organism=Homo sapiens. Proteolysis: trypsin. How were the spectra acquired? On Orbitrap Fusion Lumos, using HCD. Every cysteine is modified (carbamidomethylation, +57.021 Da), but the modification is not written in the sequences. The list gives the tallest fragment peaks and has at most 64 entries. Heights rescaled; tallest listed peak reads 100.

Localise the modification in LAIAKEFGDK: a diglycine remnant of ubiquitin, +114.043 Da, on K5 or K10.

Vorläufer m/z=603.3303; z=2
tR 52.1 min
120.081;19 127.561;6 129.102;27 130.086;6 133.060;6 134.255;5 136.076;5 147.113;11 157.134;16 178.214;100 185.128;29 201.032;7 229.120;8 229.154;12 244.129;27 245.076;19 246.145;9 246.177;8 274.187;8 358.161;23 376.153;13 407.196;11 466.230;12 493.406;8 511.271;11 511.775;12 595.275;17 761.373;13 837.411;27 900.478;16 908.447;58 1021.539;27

It is K5, and not K10, that fits y1 at 147.113, y4 at 466.230 and y5 at 595.275. It is on K5, making the peptide LAIAK(gg)EFGDK.

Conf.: almost certain
Peak identities:
F immonium	120.081
y1-H2O	129.102
y1-NH3	130.086
y1	147.113
a2	157.134
b2	185.128
y2-H2O	244.129
y4	466.230
y8(2+)	511.271
y8(2+) 13C	511.775
y5	595.275
y6	837.411
y7	908.447
y8	1021.539